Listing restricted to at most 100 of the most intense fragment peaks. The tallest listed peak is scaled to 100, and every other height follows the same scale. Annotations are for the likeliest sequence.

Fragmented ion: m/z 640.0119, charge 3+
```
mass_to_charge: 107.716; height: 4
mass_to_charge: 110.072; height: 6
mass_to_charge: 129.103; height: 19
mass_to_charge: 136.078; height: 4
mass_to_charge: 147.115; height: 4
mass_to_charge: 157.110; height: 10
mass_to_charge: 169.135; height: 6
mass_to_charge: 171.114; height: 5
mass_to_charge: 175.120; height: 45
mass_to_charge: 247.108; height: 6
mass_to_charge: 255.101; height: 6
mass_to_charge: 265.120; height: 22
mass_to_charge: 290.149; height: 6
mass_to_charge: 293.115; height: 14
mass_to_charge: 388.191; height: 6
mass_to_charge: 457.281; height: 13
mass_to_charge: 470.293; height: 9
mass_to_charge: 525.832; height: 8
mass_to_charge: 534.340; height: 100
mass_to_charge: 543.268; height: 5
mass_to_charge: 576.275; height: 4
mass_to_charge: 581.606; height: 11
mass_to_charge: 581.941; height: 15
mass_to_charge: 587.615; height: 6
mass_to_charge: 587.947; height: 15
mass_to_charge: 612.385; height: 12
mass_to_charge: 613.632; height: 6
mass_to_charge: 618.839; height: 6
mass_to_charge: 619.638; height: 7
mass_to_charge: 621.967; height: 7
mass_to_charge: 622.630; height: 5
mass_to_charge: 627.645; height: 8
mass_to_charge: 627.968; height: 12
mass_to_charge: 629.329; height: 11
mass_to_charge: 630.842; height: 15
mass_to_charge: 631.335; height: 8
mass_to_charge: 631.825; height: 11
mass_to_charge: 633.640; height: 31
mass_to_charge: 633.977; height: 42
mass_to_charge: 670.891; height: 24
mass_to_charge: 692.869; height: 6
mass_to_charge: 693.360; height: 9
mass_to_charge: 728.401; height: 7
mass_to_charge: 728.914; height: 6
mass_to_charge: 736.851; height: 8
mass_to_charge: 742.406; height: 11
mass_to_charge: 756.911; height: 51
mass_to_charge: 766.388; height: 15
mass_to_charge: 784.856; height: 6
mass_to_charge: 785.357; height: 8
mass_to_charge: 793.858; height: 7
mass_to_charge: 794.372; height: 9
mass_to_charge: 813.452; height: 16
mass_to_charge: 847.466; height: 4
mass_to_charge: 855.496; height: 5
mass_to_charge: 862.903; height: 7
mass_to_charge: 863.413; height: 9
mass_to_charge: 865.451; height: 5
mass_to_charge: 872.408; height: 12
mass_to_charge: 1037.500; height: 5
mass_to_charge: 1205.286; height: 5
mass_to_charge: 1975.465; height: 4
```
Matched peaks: 147.115 -> y1 +K, 534.340 -> y9 2+, 670.891 -> y12 2+ +GTD, 728.401 -> y13 2+ +D, 756.911 -> y14 2+ +G, 813.452 -> y15 2+ +L, 293.115 -> b2 +EY, 129.103 -> y1-H2O, 525.832 -> y9-NH3 2+, 388.191 -> b3-H2O, 265.120 -> a2, 136.078 -> imm Y
Proposed peptides:
1. EYLGDGTDPRVAEVIRK (0.90)
Mods: none | Formula: C83H136N24O28 | Calculated monoisotopic mass: 1916.9956 Da | Error: +9.5 ppm | Bond coverage: 6 of 16 | From protein: Glutamyl-tRNA(Gln) amidotransferase subunit A (gatA, A0A8S0Y3T6) | Location: 266-282 | Precursor neutral mass: 1917.014 Da

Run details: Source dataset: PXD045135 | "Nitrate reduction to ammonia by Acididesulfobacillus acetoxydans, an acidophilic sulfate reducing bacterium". Material from Acididesulfobacillus acetoxydans was analysed. Sample details: strain: DSM 29876; material: cells; medium: anoxic basal medium with glycerol and yeast extract; time: mid-exponential phase; treatment: sulfate as electron acceptor (20 mM sulfate). Peptides were generated by digestion with trypsin. Acquisition: HCD on Orbitrap Exploris 480.